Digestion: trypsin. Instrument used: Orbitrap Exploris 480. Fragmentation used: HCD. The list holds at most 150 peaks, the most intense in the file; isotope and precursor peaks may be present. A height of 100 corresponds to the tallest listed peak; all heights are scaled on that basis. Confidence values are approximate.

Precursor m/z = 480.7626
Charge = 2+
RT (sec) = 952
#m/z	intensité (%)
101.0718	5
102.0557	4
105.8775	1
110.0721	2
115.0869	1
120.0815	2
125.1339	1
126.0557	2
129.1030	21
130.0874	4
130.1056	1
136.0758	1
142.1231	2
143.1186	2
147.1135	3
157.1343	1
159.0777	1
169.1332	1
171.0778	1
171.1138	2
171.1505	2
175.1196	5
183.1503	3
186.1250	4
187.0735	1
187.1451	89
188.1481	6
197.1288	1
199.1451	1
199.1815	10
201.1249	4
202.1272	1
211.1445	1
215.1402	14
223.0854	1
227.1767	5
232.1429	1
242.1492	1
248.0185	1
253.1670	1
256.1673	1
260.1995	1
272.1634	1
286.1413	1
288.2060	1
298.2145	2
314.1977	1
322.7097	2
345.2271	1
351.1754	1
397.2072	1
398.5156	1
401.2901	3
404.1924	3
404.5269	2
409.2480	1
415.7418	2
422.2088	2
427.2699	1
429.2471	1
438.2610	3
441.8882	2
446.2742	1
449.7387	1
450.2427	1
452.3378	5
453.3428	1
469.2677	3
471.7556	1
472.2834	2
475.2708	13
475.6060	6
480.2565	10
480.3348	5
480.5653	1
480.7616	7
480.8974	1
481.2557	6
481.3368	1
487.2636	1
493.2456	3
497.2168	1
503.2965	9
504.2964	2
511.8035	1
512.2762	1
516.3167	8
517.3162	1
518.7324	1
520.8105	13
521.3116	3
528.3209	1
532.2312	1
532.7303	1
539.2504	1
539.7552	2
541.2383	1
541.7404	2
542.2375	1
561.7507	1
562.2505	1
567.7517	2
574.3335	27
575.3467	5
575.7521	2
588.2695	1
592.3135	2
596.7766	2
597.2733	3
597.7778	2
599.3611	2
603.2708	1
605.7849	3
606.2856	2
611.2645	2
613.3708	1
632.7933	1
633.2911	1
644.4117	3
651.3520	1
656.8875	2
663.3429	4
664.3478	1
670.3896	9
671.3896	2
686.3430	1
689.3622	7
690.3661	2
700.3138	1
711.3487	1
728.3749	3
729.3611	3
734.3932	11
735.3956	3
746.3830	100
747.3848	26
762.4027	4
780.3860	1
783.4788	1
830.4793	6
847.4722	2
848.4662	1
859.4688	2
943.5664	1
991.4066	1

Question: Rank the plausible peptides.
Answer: TIGDAGTLGR
Certainty: 99%
Also possible: none close

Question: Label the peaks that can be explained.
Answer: 746.3830 is y8; 187.1451 is a2; 574.3335 is y6; 747.3848 is y8 M+1; 215.1402 is b2; 503.2965 is y5; 480.7616 is precursor(2+); 689.3622 is y7; 188.1481 is a2 M+1; 175.1196 is y1; 728.3749 is y8-H2O; 729.3611 is y8-NH3; 143.1186 is internal-IG-CO; 690.3661 is y7 M+1; 859.4688 is y9; 504.2964 is y5 M+1; 171.1138 is internal-IG; 232.1429 is y2; 429.2471 is y4-NH3; 471.7556 is precursor-H2O(2+); 286.1413 is internal-IGD; 446.2742 is y4; 187.0735 is internal-DA; 345.2271 is y3; 159.0777 is internal-GT; 197.1288 is b2-H2O; 272.1634 is b3
Looks chimeric with: ESGKPLGEKDLLR, charge 3, m/z 481.28; its peaks: 288.2060 is y2; 401.2901 is y3; 516.3167 is y4; 644.4117 is y5; 830.4793 is y7; 943.5664 is y8